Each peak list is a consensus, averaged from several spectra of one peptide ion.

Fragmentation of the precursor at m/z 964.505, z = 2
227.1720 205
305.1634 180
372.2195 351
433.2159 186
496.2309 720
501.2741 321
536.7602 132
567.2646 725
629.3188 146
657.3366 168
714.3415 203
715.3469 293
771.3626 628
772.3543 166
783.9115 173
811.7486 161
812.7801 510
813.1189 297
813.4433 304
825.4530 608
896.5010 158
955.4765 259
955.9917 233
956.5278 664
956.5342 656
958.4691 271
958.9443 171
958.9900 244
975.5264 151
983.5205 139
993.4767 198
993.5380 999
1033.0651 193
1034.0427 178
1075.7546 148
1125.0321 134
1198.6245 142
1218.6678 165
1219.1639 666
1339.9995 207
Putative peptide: QLEAAAFGFPAPVQPGATR
Match confidence: good
PTMs: none
Chemical formula: C88H134N24O25
Theoretical neutral mass: 1926.9952 Da
Intensity explained: 32%
Backbone bonds with an ion: 3 of 18
Ions assigned:
- y10, 993.5380
- b5-NH3, 496.2309
- b8-NH3, 771.3626
- y8, 825.4530
- y5, 501.2741
- precursor-NH3^2, 955.9917
- b7-NH3, 714.3415
- b8-NH3 13C, 772.3543
- y10-H2O, 975.5264

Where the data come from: Sample: Zea mays. Fragmentation type: CID.